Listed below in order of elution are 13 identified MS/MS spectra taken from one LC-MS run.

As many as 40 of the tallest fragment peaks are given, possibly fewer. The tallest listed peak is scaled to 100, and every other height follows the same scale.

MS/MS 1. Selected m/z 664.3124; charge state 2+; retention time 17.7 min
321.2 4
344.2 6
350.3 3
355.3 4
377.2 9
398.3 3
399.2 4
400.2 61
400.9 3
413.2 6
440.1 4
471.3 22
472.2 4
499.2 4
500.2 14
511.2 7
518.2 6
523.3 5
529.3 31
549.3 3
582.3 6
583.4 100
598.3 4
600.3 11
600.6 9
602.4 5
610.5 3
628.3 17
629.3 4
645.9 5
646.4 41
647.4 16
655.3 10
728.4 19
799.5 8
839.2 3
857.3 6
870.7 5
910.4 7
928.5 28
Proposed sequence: EAEQAAQEAPQR, near certain, 99%
Error: -4.6 ppm
Explained intensity: 65%
Peak labels: y3 at 400.2, y4 at 471.3, y4 isotope at 472.2, y9^2+ at 500.2, b5-18 at 511.2, b5 at 529.3, y5-17 or b6-17 at 583.4, b6 or y5 at 600.3, p-18^2+ at 655.3, y6 or b7 at 728.4, y7 at 799.5, b8 at 857.3, y8 at 870.7, b9-18 at 910.4, b9 at 928.5

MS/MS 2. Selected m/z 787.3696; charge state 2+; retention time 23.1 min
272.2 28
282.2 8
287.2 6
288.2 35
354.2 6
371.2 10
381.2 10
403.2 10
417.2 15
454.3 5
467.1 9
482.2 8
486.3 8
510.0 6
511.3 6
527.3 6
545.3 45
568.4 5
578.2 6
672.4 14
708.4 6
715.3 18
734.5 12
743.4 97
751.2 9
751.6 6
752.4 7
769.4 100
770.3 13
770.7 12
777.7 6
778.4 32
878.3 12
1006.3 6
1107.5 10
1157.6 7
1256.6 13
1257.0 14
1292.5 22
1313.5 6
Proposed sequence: GSHGGATQSGMSVVGNK, near certain, 99%
Error: -4.3 ppm
Explained intensity: 35%
Peak labels: b3 at 282.2, y4 at 417.2, b6 at 467.1, b11^2+ at 486.3, y11-18^2+ at 545.3, b7 at 568.4, y15^2+ at 715.3, y7 at 734.5, p-18^2+ at 778.4, y9 at 878.3, y10 at 1006.3, y11 at 1107.5, b13 at 1157.6, b14 at 1256.6, y14 at 1292.5, b15 at 1313.5

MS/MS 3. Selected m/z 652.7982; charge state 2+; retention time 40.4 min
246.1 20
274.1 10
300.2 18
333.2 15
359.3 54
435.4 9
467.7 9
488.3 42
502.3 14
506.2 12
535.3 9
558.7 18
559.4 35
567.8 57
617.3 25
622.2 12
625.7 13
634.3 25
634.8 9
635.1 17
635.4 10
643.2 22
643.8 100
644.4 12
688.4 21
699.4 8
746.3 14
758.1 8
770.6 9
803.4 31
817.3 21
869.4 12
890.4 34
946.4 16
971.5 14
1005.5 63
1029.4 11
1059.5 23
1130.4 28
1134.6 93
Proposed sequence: AVEDSDEAELAR, near certain, 99%
Error: -5.6 ppm
Explained intensity: 73%
Peak labels: y2 at 246.1, b3 at 300.2, y3 at 359.3, y4 at 488.3, b5 at 502.3, y5 at 559.4, y10^2+ at 567.8, b6 at 617.3, p-18^2+ at 643.8, y6 at 688.4, b7 at 746.3, y7 at 803.4, b8 at 817.3, y8 at 890.4, b9 at 946.4, y9 at 1005.5, b10 at 1059.5, b11 at 1130.4, y10 at 1134.6

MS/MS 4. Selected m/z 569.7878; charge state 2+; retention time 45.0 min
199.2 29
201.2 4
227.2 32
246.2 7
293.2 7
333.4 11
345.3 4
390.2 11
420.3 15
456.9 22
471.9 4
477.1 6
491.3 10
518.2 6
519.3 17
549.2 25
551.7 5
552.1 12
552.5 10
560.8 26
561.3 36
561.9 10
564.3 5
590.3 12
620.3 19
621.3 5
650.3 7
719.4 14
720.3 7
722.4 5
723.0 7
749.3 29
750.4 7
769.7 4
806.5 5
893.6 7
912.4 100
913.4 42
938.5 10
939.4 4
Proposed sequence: LLYEAESSAR, near certain, 99%
Error: -4.9 ppm
Explained intensity: 76%
Peak labels: a2 at 199.2, b2 at 227.2, y2 at 246.2, y3 at 333.4, b3 at 390.2, y4 at 420.3, y8^2+ at 456.9, a4 at 491.3, b4 at 519.3, y5 at 549.2, p-18^2+ at 560.8, b5 at 590.3, y6 at 620.3, y6 isotope at 621.3, b6 at 719.4, b6 isotope at 720.3, y7 at 749.3, y7 isotope at 750.4, b7 at 806.5, b8 at 893.6, y8 at 912.4, y8 isotope at 913.4

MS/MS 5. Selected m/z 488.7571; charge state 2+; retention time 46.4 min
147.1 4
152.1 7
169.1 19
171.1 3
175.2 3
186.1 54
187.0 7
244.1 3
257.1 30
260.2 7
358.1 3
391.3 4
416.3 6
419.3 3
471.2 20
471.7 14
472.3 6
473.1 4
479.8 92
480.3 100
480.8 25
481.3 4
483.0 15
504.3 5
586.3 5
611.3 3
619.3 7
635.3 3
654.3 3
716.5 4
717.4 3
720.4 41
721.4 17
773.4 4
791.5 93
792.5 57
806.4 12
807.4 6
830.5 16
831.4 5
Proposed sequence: GQATDIMIK, near certain, 99%
Error: -6.4 ppm
Explained intensity: 65%
Peak labels: y1 at 147.1, b2-17 at 169.1, b2 at 186.1, b3 at 257.1, y2 at 260.2, b4 at 358.1, y3 at 391.3, p-18^2+ at 479.8, y4 at 504.3, b6 at 586.3, y5 at 619.3, y6 at 720.4, y6 isotope at 721.4, y7-18 at 773.4, y7 at 791.5, y7 isotope at 792.5, b8 at 830.5, b8 isotope at 831.4

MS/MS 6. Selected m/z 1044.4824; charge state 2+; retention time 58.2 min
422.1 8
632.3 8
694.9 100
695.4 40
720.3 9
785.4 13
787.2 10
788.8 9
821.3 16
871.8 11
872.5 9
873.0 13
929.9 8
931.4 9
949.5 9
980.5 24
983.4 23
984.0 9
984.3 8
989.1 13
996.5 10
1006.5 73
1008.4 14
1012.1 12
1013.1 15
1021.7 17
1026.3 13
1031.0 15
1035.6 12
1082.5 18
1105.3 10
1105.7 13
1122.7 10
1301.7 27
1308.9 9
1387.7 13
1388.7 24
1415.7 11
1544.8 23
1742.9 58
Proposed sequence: SDGAAAAENPVVGPM(ox)VSTADGR, very likely, 90%
Error: -4.2 ppm
Explained intensity: 30%
Peak labels: b9 at 787.2, y9-18 at 931.4, y9 at 949.5, b11 at 983.4, y10 at 1006.5, p-18^2+ at 1035.6, b12 at 1082.5, y11 at 1105.7, y13 at 1301.7, y14 at 1415.7, y15 at 1544.8

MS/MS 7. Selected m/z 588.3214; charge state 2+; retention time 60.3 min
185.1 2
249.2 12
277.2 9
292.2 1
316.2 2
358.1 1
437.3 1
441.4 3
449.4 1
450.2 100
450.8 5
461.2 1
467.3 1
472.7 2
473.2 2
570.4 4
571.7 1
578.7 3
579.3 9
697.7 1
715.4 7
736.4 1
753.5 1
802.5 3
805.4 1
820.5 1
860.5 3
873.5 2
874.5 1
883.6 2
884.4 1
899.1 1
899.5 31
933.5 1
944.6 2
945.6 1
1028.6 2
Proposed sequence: YLPSPTTLQR, very likely, 90%
Error: -5.4 ppm
Explained intensity: 79%
Peak labels: a2 at 249.2, b2 at 277.2, y8-18^2+ at 441.4, y8^2+ at 450.2, p-18^2+ at 579.3, y6 at 715.4, y7 at 802.5, b8 at 873.5, y8 at 899.5

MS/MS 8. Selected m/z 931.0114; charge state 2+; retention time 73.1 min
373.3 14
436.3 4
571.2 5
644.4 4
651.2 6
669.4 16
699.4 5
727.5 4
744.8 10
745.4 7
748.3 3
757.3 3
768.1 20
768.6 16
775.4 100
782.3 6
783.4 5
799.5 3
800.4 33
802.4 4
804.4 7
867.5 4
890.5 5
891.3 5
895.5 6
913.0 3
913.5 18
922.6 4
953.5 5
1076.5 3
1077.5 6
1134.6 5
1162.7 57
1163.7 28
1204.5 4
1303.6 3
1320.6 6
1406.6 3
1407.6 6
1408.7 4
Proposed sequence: YYPFKPPIKPESPLGK, very likely, 90%
Error: -5.5 ppm
Explained intensity: 28%
Peak labels: b4 at 571.2, b5 at 699.4, y7 at 727.5, y14^2+ at 768.1, b9 at 1134.6, y11 at 1162.7, y11 isotope at 1163.7

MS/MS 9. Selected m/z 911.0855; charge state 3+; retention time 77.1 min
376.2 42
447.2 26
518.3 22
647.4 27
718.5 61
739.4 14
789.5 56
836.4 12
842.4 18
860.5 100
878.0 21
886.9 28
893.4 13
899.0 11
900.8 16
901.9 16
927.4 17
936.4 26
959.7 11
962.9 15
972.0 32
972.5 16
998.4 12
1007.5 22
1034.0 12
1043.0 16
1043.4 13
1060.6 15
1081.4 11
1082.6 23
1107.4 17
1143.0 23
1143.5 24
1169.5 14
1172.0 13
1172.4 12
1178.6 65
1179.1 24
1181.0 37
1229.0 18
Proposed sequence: AEVAPLEDRDDEDSETVAAAEAATQK, very likely, 90%
Error: -4.4 ppm
Explained intensity: 75%
Peak labels: y3 at 376.2, y4 at 447.2, y5 at 518.3, y6 at 647.4, y7 at 718.5, y8 at 789.5, b15^2+ at 836.4, y9-18 at 842.4, y9 at 860.5, b16-18^2+ at 878.0, b16^2+ at 886.9, b17-18^2+ at 927.4, b17^2+ at 936.4, y10 at 959.7, b18^2+ at 972.0, b19^2+ at 1007.5, b20-18^2+ at 1034.0, b20^2+ at 1043.0, y11 at 1060.6, b21^2+ at 1107.4, b22^2+ at 1143.5, b23^2+ at 1178.6, y22^2+ at 1181.0, b24^2+ at 1229.0

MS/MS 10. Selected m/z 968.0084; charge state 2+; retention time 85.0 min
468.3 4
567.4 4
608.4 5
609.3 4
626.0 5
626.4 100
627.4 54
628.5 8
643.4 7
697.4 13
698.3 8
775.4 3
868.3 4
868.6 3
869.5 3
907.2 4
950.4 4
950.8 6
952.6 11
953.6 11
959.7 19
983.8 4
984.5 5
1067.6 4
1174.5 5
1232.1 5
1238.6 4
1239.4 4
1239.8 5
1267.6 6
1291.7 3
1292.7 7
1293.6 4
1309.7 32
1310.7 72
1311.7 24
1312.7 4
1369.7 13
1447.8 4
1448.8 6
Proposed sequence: AVLALVGDEDPSAAPPGTVR, very likely, 90%
Error: -4.5 ppm
Explained intensity: 56%
Peak labels: b5 at 468.3, b6 at 567.4, y6-18 at 608.4, y6 at 626.4, y6 isotope at 627.4, y7 at 697.4, b9 at 868.6, y10 at 952.6, y11 at 1067.6, b13 at 1238.6, b14-18 at 1291.7, b14-17 at 1292.7, b14 at 1309.7, y13 at 1311.7, y13 isotope at 1312.7

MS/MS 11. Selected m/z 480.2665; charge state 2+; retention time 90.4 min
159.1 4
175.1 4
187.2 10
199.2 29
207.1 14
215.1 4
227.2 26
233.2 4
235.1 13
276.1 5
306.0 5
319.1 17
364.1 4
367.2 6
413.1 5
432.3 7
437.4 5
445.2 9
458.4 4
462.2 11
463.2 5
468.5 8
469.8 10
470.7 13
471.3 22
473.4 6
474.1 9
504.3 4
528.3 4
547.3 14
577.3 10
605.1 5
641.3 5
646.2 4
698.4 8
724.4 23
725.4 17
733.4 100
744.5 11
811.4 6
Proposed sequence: LLWDLGSR, near certain, 99%
Error: -5.4 ppm
Explained intensity: 53%
Peak labels: immonium W at 159.1, y1 at 175.1, a2 at 199.2, b2 at 227.2, y3 at 319.1, y6^2+ at 367.2, y4 at 432.3, p-18^2+ at 471.3, b4 at 528.3, y5 at 547.3, b5 at 641.3, b6 at 698.4, y6 at 733.4

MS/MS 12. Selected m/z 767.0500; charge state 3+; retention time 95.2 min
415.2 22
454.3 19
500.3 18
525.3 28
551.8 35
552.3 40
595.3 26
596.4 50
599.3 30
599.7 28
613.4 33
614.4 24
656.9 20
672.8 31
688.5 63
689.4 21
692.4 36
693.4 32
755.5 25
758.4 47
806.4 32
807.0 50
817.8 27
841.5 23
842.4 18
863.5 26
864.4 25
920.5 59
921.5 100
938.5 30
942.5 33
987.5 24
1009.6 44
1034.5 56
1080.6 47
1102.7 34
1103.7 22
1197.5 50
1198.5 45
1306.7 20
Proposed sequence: GIHAPVLPGIM(ox)PINNYGGFC(cam)R, very likely, 90%
Error: -5.2 ppm
Explained intensity: 33%
Peak labels: b11^2+ at 552.3, y5 at 596.4, y10^2+ at 599.3, b13^2+ at 656.9, y11^2+ at 672.8, b7 at 688.5, b7 isotope at 689.4, y14^2+ at 806.4, y8 at 987.5, b11 at 1102.7, b11 isotope at 1103.7, y10 at 1197.5, y10 isotope at 1198.5

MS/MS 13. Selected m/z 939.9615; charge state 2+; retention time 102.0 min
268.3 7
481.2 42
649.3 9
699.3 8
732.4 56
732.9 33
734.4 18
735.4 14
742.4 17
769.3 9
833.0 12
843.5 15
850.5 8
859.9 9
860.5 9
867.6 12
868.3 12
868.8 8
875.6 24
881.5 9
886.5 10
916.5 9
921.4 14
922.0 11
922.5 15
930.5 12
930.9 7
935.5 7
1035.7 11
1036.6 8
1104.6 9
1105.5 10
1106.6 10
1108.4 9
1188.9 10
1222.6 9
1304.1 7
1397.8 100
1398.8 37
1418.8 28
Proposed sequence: NSTASPVWDEQLFLSGK, very likely, 90%
Error: -4.0 ppm
Explained intensity: 12%
Peak labels: b8 at 843.5, y8 at 921.4, p-18^2+ at 930.9, y9 at 1036.6, y10 at 1222.6, y12 at 1418.8

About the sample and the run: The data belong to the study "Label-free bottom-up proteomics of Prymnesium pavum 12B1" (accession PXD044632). Sample origin: Prymnesium parvum. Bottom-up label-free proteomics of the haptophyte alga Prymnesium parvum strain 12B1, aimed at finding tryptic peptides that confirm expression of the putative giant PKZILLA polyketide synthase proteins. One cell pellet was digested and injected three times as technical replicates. Recorded for this sample: strain: 12B1; material: lyophilized cell pellet; extract: tryptic peptides (urea/SDS lysate). Proteolytic enzyme: trypsin. Instrument: Orbitrap Fusion (fragmentation by CID). Fragment masses are of low resolution, good to about 0.5 m/z.